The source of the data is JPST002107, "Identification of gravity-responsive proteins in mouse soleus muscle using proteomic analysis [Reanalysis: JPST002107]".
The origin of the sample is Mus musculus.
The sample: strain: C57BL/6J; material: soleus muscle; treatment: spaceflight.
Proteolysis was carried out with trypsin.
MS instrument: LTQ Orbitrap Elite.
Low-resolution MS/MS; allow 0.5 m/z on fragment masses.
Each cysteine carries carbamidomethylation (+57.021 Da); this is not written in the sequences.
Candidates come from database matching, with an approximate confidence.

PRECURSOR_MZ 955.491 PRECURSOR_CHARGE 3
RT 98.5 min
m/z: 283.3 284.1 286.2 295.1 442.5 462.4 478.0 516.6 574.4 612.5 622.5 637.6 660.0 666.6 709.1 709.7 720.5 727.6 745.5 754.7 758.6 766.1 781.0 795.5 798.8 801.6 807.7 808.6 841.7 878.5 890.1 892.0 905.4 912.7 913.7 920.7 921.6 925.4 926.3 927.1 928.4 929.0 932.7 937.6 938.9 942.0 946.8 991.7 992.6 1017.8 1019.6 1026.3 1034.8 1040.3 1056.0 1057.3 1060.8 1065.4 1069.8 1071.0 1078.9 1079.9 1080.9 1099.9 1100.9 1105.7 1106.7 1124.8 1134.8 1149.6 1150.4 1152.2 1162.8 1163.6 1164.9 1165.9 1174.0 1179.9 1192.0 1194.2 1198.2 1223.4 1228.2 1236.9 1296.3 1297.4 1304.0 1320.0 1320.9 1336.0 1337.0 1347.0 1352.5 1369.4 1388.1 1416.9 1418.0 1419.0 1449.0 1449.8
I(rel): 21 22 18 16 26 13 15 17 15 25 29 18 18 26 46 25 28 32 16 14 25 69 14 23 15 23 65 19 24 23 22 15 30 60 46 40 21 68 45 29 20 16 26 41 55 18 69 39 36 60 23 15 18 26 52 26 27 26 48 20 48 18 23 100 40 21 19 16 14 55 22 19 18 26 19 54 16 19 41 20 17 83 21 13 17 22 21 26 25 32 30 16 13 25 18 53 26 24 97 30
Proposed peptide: VADALAS(fo)AAGHLDDLPGALSALSDLHAHK
Reliability: 85%
Runners-up: none
Intensity explained: 28% | Measured neutral mass: 2863.451 Da
Ions assigned: 720.5 = y6, 807.7 = y7, 920.7 = y8, 991.7 = y9, 1078.9 = y10, 1192.0 = y11, 1320.0 = y13, 1416.9 = y14, 709.1 = y14^2+, 1069.8 = y21^2+, 1162.8 = y23^2+, 1198.2 = y24^2+, 727.6 = b8, 798.8 = b9, 1105.7 = b12, 1336.0 = b14, 1449.0 = b15, 1060.8 = y10-H2O or y21-H2O^2+, 808.6 = y7 isotope, 921.6 = y8 isotope, 1079.9 = y10 isotope, 1320.9 = y13 isotope, 1337.0 = b14 isotope, 1418.0 = y14 isotope